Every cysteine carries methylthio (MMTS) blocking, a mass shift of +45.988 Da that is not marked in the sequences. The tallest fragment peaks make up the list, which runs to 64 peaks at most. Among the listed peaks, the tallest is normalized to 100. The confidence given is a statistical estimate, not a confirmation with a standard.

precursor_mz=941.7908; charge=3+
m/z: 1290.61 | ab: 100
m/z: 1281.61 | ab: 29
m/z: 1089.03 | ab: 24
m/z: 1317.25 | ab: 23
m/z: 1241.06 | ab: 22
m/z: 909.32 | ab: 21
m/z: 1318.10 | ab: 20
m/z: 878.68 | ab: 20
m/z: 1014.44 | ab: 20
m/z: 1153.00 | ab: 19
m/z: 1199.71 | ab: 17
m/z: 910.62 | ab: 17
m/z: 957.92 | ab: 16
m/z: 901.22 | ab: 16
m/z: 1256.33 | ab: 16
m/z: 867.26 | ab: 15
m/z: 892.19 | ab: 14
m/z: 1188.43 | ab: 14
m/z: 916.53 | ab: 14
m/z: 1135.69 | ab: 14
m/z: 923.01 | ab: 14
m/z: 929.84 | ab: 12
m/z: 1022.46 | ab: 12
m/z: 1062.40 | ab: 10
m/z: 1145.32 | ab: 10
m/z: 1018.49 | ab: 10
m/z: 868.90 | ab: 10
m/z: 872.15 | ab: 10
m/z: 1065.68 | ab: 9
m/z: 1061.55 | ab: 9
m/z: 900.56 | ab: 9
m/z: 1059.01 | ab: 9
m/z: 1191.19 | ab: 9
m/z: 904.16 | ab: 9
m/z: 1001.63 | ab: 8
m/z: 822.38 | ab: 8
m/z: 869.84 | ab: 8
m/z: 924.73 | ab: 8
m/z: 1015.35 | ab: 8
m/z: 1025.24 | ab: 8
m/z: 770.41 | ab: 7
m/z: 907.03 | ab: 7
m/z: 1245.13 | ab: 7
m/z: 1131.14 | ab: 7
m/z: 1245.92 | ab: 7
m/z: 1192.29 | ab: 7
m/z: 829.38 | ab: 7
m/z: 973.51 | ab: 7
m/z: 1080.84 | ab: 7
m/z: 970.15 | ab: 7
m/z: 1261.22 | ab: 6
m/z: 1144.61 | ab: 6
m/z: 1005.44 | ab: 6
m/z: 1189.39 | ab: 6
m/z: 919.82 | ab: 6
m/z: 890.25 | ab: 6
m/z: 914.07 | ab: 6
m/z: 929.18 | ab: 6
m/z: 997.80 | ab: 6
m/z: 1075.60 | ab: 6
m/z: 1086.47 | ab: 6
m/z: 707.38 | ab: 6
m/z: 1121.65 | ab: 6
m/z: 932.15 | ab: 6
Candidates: {"DIWQGTKPGEWVSM(+15.99)AVLSDGSYGVPK": "90%"}
Mods: oxidation on M14 | Molecular formula: C127H191N31O40S | Theoretical neutral mass: 2822.3585 Da | Share of listed intensity explained: 34% | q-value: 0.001 | Source protein: Malate dehydrogenase (BEMITA_LOCUS5247, A0A7S5HG12) | Observed mass: 2822.351 Da | Residues whose order the peaks leave open: D1-T6, P8-A15, G20-S21, Y22-G23, P25-K26
What each peak is: 1290.61 b24(2+); 1281.61 b11-17 or b24-18(2+); 1241.06 b23(2+); 909.32 y9; 957.92 b17(2+); 1022.46 y10; 1062.40 y20(2+); 1059.01 b19(2+); 1001.63 b18(2+); 822.38 y8; 1131.14 b21(2+); 829.38 b7; 1005.44 y10-17; 707.38 y7; 1121.65 y11

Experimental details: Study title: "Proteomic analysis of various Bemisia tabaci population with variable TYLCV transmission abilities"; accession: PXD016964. The sample analysed here came from Bemisia tabaci. Sample details: material: whole adult insects; medium: cotton seedlings. The protein sample was treated with trypsin for digestion. Data acquired on LTQ Orbitrap Velos. Fragments were measured at unit resolution, so match them within 0.5 m/z.